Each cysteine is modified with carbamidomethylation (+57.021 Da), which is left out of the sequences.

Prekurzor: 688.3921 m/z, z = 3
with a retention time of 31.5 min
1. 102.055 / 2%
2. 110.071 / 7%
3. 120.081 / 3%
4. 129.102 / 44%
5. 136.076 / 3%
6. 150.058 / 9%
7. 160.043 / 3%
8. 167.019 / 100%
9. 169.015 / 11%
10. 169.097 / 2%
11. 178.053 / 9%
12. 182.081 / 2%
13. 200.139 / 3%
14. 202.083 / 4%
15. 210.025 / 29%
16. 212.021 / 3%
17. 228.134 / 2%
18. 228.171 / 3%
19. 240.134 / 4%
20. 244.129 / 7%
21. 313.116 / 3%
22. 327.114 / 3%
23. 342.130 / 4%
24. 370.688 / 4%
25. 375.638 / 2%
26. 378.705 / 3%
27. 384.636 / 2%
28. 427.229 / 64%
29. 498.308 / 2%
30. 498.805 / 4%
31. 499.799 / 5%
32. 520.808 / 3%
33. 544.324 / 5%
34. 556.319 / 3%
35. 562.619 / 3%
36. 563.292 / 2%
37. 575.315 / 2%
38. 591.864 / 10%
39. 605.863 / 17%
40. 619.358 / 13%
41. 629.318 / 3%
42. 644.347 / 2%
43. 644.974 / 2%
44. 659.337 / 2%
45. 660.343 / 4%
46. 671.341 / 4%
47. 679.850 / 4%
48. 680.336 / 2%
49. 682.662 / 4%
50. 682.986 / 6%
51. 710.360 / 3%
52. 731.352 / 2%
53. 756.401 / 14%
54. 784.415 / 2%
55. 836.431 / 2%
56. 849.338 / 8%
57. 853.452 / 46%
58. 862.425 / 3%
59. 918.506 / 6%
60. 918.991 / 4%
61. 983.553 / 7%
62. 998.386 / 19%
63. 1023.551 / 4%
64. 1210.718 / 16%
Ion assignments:
m/z 427.229: y7^2
m/z 853.452: y7
m/z 605.863: b11^2
m/z 1210.718: b11
m/z 756.401: y6
m/z 918.506: y16^2
m/z 544.324: y4
m/z 1023.551: y9
m/z 228.171: b2
m/z 378.705: y6^2
m/z 520.808: b9^2
m/z 102.055: imm E
m/z 836.431: y7-NH3
Call: VKAKIQDKEGIPPDQQRL
Confidence: 90%
Also possible: none
Chemical formula: C90H155N27O28; Monoisotopic mass: 2062.1535 Da; Error: +0.5 ppm; Intensity explained: 32%; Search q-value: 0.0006; Neutral mass: 2062.154 Da; Termini: one end was not made by the enzyme

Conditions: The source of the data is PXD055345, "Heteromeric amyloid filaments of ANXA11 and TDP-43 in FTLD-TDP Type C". The biological source of the sample is Homo sapiens. Sample details: material: prefrontal cortex, sarkosyl-insoluble filament extract; clinical group: FTLD-TDP type C; extract: sarkosyl-insoluble, chymotrypsin digest; fraction: 2. The proteins had been digested by chymotrypsin. Peptides were fragmented with HCD and the spectra were recorded on Q Exactive Plus.